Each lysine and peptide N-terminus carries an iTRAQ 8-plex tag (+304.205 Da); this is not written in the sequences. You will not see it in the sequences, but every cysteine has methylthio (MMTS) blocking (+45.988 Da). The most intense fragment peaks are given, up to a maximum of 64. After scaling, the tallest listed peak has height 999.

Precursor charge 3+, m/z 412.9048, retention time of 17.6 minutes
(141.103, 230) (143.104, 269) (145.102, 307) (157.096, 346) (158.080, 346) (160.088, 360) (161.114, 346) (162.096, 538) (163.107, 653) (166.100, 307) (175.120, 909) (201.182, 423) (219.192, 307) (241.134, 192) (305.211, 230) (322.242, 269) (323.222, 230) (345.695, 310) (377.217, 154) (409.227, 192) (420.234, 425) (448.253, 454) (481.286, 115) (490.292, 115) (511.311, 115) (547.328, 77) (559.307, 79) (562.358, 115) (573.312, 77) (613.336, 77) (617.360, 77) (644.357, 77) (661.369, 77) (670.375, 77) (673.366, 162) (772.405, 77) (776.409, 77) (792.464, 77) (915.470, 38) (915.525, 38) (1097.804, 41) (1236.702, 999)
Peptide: DRNVATTR
Confidence: 99%
Mass error: +3.0 ppm; Share of listed intensity explained: 34%; Bond coverage: 6 of 7; Protein match: Glycogen phosphorylase, liver form (PYGL, P06737); Protein positions: 43-50; Measured neutral mass: 1235.693 Da
Peak annotations:
- 175.12: y1
- 377.22: y3
- 448.25: y4
- 547.33: y5
- 661.37: y6
- 420.23: b1
- 345.70: b3²⁺
- 673.37: b3-NH3
- 1236.70: p

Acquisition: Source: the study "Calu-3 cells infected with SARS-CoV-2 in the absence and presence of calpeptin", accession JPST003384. Biological source: Homo sapiens. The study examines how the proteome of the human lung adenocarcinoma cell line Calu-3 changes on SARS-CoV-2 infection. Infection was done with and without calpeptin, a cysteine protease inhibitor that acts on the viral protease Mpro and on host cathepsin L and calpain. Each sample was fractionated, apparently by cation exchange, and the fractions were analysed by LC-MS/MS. Recorded for this sample: strain: Calu-3; material: cells. Proteins were proteolysed with trypsin. Analysis was carried out on TripleTOF 5600.